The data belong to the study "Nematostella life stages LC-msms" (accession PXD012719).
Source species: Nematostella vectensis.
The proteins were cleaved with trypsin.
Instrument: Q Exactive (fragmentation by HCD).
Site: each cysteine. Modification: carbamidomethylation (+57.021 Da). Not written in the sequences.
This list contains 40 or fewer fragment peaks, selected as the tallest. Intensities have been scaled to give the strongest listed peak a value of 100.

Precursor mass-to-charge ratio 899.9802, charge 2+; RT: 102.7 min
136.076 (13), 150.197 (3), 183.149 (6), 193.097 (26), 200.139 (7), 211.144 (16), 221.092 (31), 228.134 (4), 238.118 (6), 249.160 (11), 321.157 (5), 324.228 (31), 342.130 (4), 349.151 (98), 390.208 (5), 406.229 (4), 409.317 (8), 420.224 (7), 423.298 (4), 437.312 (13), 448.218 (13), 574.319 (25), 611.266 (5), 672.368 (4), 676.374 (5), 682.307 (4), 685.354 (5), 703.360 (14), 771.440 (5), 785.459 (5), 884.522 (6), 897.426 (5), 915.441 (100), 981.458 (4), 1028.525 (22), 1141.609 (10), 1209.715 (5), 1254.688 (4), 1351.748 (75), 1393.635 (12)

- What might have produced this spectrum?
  {"GYQVPLLIPDEPATASK": 0.99}

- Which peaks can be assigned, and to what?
  915.441 -> y9, 349.151 -> b3, 1351.748 -> y13, 324.228 -> internal PLL, 221.092 -> b2, 193.097 -> a2, 574.319 -> y6, 1028.525 -> y10, 211.144 -> internal PL, 703.360 -> y7, 136.076 -> Imm-Y, 437.312 -> internal PLLI, 448.218 -> b4, 1141.609 -> y11, 200.139 -> internal QV-CO, 420.224 -> a4, 183.149 -> internal PL-CO, 884.522 -> b8, 771.440 -> b7, 685.354 -> y7-H2O, 676.374 -> y13^2, 321.157 -> a3, 611.266 -> internal PDEPAT, 897.426 -> y9-H2O, 228.134 -> internal QV, 1254.688 -> y12, 342.130 -> internal PDE, 406.229 -> y4, 423.298 -> internal VPLL

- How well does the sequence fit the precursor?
  Since the calculated m/z is 899.9829, the error works out to -3.0 ppm.

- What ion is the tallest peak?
  What appears at m/z 915.441 is y9, namely the last 9 residues (PDEPATASK), charge 1+.

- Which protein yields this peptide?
  Phosphoribosylformylglycinamidine synthase (NEMVEDRAFT_v1g79992, A7RFF5), residues 295 to 311.